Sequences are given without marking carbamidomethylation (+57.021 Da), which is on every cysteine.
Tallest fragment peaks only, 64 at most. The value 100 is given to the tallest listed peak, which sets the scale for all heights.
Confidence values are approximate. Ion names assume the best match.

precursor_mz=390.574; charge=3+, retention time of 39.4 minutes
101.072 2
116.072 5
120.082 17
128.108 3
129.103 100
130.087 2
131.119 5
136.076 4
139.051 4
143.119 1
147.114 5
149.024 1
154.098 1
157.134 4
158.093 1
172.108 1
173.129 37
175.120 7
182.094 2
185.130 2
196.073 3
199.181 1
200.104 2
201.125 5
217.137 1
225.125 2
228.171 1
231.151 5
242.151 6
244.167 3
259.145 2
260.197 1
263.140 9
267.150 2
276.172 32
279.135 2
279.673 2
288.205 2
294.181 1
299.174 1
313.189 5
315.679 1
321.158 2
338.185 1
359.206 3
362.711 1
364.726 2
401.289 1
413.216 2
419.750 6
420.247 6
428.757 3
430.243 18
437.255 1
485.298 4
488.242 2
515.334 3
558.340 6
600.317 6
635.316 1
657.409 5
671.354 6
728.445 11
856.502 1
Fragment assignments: 101.07 imm(Q), 158.09 y1-17, 173.13 a2, 175.12 y1, 201.13 b2, 279.67 y5^2, 299.17 QAV internal, 313.19 IQA internal, 364.73 y7^2, 413.22 y4-17, 419.75 y8-18^2, 420.25 y8-17^2, 428.76 y8^2, 430.24 y4, 485.30 y9^2, 558.34 y5, 657.41 y6, 728.45 y7, 856.50 y8
Best candidate: SIIQAVKPTGR
Probability correct: 99%
Other contenders: none found
Intensity explained: 32%; Species: Candida albicans; Order not shown by the fragments: S1-I2, P8-G10

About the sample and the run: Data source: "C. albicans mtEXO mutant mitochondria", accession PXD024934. This sample is of Candida albicans origin. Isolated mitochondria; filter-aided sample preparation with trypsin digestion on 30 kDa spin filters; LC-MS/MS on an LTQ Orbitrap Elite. Digestion enzyme: trypsin. Fragmentation by HCD; spectra measured on LTQ Orbitrap Elite.